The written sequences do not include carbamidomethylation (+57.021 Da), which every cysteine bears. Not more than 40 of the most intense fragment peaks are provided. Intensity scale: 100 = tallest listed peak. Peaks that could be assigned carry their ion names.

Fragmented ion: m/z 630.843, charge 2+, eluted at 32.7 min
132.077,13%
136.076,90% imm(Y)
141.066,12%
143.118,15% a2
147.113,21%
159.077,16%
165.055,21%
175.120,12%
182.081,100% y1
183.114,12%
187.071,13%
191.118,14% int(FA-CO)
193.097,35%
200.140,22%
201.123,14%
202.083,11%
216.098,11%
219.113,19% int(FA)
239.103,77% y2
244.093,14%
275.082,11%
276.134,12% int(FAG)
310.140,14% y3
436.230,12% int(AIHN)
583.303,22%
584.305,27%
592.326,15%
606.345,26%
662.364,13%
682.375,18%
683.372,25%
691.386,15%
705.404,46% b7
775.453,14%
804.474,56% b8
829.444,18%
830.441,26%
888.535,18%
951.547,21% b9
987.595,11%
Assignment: IGAIHNVVFAGY
Confidence in the match: very high
Modified residues: none | Monoisotopic mass: 1259.6663 Da | Explained intensity: 49% | Observed mass: 1259.671 Da | Termini: one end was not made by the enzyme | Order not shown by the fragments: I1-V7

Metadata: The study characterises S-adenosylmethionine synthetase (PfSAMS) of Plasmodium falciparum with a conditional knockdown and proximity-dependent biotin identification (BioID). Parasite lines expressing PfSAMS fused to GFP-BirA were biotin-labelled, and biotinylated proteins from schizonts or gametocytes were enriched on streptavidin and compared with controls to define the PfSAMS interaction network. Recorded for this sample: organism: Plasmodium falciparum; strain: NF54; extract: streptavidin pull-down of biotinylated proteins; method: nanoLC-MS/MS Orbitrap Exploris 480 DDA positive mode. Cleaved with trypsin. How were the ions fragmented? By HCD.